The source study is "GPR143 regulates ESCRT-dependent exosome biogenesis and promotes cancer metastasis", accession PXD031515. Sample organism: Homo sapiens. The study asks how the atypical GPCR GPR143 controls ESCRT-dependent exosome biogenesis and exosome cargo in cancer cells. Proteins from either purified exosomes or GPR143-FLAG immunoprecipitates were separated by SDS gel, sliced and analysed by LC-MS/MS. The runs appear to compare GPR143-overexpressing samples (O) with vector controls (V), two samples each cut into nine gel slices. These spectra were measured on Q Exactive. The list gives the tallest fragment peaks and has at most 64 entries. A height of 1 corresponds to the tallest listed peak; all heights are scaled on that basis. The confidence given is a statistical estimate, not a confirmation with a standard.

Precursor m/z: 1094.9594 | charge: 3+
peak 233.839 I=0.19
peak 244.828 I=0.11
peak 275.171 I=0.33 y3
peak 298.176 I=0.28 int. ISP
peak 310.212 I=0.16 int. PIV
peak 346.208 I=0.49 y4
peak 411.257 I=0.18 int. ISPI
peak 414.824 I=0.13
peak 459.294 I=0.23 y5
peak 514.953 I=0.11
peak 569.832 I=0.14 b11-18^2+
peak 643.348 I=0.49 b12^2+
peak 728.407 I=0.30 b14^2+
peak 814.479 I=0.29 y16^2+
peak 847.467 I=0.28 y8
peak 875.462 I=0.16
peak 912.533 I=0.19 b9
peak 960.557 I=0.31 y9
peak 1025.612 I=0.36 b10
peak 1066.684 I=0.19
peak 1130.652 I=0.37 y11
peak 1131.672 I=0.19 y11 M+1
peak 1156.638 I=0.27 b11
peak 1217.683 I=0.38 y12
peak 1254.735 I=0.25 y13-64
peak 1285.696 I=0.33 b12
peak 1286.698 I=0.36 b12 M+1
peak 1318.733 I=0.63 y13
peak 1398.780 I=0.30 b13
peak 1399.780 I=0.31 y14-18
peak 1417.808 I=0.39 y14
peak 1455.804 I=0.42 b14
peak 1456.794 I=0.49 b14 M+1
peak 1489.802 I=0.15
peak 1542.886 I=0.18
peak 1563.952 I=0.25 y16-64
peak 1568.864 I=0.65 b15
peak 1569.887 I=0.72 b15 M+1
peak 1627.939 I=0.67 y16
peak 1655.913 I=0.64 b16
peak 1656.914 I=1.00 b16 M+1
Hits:
1. VILASNRGTLMELGISPIVTSGLIM(ox)QLLAGAK - 0.99
Molecular formula: C145H256N38O43S2
Calculated mass: 3281.8455 Da
Matched intensity: 91%
Neutral mass: 3281.856 Da
Order not shown by the fragments: V1-T9, P17-I18, G22-L23, M25-L27, G30-K32